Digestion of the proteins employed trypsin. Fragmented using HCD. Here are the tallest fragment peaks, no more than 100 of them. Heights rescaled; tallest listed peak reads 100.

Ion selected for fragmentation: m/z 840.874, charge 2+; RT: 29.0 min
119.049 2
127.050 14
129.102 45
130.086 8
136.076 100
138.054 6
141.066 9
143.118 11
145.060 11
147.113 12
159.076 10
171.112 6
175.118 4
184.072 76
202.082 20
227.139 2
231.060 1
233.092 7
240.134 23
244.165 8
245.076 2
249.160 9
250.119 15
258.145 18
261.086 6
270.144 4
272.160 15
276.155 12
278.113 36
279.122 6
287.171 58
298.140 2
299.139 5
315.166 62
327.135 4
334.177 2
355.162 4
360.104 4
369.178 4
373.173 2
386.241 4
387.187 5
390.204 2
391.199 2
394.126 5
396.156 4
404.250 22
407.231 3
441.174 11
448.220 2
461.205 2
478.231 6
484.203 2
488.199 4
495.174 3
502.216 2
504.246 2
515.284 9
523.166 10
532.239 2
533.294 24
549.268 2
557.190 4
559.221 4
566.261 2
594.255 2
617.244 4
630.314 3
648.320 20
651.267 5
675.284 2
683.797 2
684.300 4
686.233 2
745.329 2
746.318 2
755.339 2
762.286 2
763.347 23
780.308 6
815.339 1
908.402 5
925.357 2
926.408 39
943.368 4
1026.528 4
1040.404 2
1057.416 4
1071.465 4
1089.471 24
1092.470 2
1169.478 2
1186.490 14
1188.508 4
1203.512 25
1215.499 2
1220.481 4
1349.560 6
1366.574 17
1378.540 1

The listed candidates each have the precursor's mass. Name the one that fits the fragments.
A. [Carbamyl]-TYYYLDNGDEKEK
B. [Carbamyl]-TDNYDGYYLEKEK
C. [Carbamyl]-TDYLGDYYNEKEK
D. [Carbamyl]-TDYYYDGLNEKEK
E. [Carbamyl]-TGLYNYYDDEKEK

Choice E ([Carbamyl]-TGLYNYYDDEKEK). The number of matched b and y ions is 6 for A, 5 for B, 5 for C, 5 for D and 16 for E.

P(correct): 0.99
Explained peaks: 136.076 [imm. Y], 184.072 [b2-H2O], 315.166 [b3], 287.171 [a3], 129.102 [y1-H2O], 926.408 [y7], 278.113 [internal YN], 1203.512 [y9], 533.294 [y4], 1089.471 [y8], 763.347 [y6], 404.250 [y3], 648.320 [y5], 202.082 [b2], 258.145 [y2-H2O], 1366.574 [y10], 250.119 [internal YN-CO], 1186.490 [y9-NH3], 147.113 [y1], 276.155 [y2], 441.174 [internal YNY], 143.118 [internal GL-CO], 145.060 [b1], 523.166 [internal YDDE], 515.284 [y4-H2O], 130.086 [y1-NH3], 478.231 [b4], 1349.560 [y10-NH3], 171.112 [internal GL], 299.139 [internal YY-CO], 394.126 [internal YDD], 387.187 [internal EKE], 908.402 [y7-H2O], 557.190 [internal YYDD], 360.104 [internal DDE], 1071.465 [y8-H2O], 386.241 [y3-H2O], 327.135 [internal YY], 369.178 [internal EKE-H2O], 488.199 [internal DDEK], 630.314 [y5-H2O], 448.220 [internal GLYN], 334.177 [internal GLY], 373.173 [y6-H2O(2+)], 245.076 [internal DE], 746.318 [y6-NH3], 745.329 [y6-H2O], 502.216 [internal DEKE], 675.284 [y10-NH3(2+)], 683.797 [y10(2+)], 391.199 [internal LYN], 755.339 [b6], 231.060 [internal DD]